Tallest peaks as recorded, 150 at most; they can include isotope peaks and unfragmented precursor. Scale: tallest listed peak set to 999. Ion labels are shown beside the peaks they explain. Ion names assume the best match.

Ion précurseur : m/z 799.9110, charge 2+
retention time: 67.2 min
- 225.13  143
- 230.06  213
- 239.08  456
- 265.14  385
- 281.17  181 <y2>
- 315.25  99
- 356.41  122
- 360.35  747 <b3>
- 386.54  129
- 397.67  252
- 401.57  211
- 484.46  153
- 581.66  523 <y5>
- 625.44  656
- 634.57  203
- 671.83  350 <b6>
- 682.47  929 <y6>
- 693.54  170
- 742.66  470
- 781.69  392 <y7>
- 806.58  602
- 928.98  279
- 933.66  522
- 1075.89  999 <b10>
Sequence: IVFPVDFVTGDKFD (confidence 0.99)
Elemental formula: C77H111N15O22
Mass error: +2.9 ppm
Bonds covered: 7 of 13
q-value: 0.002
Taxon: Mus musculus
Precursor neutral mass: 1597.807 Da
Order not shown by the fragments: I1-F3, P4-D6, D11-K12, F13-D14

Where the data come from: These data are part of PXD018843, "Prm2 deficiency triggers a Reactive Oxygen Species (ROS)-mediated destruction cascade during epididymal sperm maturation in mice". Material from Mus musculus was analysed. The study asks how loss of protamine 2 causes secondary sperm defects in mice. Epididymal sperm proteomes of Prm2-deficient, heterozygous and wild-type males were compared by label-free quantitative proteomics. Proteolysis was carried out with trypsin. For these measurements the instrument was LTQ Orbitrap Elite and fragmentation was done by CID. The fragment scans are low resolution (about ±0.5 m/z).